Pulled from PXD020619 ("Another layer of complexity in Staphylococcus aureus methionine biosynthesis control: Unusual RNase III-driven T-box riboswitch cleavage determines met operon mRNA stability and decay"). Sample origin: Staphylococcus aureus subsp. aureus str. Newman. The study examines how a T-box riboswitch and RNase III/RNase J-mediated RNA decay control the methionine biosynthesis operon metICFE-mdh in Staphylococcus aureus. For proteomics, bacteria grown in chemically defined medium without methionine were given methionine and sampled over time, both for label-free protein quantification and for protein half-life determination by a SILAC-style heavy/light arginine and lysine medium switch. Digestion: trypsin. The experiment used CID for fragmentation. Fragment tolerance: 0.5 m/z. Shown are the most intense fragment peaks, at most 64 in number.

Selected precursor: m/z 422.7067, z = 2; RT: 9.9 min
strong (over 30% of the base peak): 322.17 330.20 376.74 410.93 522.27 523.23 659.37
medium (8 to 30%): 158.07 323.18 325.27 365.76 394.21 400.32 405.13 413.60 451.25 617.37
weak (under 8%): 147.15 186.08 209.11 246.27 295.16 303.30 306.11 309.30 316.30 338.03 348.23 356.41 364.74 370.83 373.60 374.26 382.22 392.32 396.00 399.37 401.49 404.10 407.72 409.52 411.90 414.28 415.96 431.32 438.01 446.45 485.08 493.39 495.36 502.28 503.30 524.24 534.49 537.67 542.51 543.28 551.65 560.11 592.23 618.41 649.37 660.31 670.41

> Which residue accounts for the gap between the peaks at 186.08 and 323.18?
The interval measures 137.10 and matches histidine (H), residue mass 137.06.

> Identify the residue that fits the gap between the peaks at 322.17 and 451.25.
The gap comes to 129.08. The residue that fits is glutamate (E), residue mass 129.04.

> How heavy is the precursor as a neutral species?
By the relation M = (m/z − 1.00728) × 2, M is 843.399 Da.

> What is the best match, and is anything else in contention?
(+57.02)-GAHAEFR (confidence 0.85)

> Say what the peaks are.
| m/z | ion |
|---|---|
| 158.07 | a2 or y1-NH3 |
| 186.08 | b2 |
| 295.16 | a3 |
| 322.17 | y2 |
| 323.18 | b3 |
| 330.20 | y5++ |
| 365.76 | y6++ |
| 394.21 | b4 |
| 413.60 | parent-H2O++ |
| 451.25 | y3 |
| 522.27 | y4 |
| 659.37 | y5 |
| 660.31 | y5 isotope |
| 670.41 | b6 |

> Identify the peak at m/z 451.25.
Peak m/z 451.25 -> y3: the last 3 residues (EFR), charge 1+.

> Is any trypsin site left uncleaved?
None were missed.